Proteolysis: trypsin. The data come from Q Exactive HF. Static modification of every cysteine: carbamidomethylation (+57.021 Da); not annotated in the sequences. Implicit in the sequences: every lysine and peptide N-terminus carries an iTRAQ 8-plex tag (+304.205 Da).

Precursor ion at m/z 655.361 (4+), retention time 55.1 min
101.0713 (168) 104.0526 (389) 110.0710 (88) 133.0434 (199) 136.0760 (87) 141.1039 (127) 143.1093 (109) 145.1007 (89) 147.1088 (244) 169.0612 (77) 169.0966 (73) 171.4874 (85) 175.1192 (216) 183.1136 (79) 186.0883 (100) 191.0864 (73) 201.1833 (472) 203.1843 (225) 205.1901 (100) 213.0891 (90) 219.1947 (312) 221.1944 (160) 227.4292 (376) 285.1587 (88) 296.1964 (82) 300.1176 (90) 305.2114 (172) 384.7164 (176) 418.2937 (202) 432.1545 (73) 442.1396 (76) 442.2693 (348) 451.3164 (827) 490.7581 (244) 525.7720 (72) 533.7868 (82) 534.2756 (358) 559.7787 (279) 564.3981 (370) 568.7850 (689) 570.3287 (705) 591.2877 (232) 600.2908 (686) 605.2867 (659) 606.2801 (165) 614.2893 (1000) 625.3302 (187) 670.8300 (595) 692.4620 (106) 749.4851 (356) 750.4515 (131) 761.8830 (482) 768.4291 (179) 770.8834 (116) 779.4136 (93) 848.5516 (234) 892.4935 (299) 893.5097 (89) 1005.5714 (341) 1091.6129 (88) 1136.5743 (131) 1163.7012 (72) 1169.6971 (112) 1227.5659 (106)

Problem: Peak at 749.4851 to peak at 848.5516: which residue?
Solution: The match is valine (V): gap 99.0665, residue mass 99.0684.

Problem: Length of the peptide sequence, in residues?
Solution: Peptide length = 18 residues.

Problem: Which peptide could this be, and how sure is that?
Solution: HQPTPDSCIISMVVGQLK
Posterior probability: 0.99

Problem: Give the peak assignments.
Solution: 101.07 -> Q immonium, 104.05 -> M immonium, 110.07 -> H immonium, 133.04 -> C(cam) immonium, 186.09 -> internal GQ, 300.12 -> internal PDS, 305.21 -> whole tag, 384.72 -> b4++, 442.27 -> b1, 451.32 -> y1, 490.76 -> b6++, 534.28 -> b7++, 564.40 -> y2, 570.33 -> b2, 605.29 -> b8-H2O++, 614.29 -> b8++, 670.83 -> b9++, 692.46 -> y3, 749.49 -> y4, 761.88 -> b11-H2O++, 768.43 -> b4, 770.88 -> b11++, 848.55 -> y5, 1227.57 -> b8

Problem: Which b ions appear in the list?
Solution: b1, b2, b4, b6, b7, b8, b9 and b11.

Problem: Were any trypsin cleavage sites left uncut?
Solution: There are none.

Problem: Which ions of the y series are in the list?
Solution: y1, y2, y3, y4 and y5.

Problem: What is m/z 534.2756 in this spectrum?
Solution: Assignment for m/z 534.2756: b7++, i.e. the first 7 residues (HQPTPDS), charge 2+.